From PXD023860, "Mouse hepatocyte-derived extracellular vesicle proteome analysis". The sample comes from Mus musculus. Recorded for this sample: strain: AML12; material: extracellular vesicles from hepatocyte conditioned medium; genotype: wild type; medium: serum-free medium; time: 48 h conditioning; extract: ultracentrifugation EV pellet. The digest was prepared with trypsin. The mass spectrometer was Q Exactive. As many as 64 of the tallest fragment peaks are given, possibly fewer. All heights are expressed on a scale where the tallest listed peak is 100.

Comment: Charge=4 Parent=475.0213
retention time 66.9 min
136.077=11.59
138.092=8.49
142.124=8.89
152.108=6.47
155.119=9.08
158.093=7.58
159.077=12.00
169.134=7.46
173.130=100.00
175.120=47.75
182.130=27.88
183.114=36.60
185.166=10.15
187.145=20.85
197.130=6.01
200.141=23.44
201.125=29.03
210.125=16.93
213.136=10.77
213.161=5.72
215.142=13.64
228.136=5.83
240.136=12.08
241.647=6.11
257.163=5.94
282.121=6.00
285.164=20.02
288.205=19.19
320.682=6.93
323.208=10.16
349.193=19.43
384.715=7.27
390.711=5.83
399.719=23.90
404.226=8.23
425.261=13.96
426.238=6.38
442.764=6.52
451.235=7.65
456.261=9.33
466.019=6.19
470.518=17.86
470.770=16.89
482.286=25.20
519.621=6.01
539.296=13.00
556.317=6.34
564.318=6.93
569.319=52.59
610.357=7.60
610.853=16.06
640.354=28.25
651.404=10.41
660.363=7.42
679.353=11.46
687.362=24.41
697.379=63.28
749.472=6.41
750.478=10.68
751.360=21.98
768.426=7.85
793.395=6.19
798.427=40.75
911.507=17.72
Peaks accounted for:
y1-NH3 158.093
internal TG 159.077
internal TV-CO 173.130
y1 175.120
internal TV-H2O 183.114
internal VL-CO 185.166
internal LT-CO 187.145
internal LT-H2O 197.130
a2 200.141
internal TV 201.125
b2-H2O 210.125
y3 2+ 213.136
internal VL 213.161
internal LT 215.142
b2 228.136
y4 2+ 241.647
internal SGH 282.121
y5 2+ 285.164
y2 288.205
y6 2+ 320.682
b3-H2O 323.208
y7 2+ 349.193
b7-H2O 2+ 384.715
y8-H2O 2+ 390.711
y8 2+ 399.719
y3 425.261
y9 2+ 456.261
prec-H2O 4+ 470.518
prec-H2O 4+ iso1 470.770
y4 482.286
y15 3+ 519.621
y11 2+ 556.317
y5 569.319
y6 640.354
y7 697.379
b7-H2O 768.426
y8 798.427
y9 911.507
First choice: QVLTSEKTVLTGASGHLR
Est. probability: 0.99
Alternative assignments: none in contention
Formula: C81H141N25O27 | Precursor error: +7.0 ppm | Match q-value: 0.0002 | From protein: Complement C3 (C3, P01027) | Protein positions: 68-85 | Taxon: Mus musculus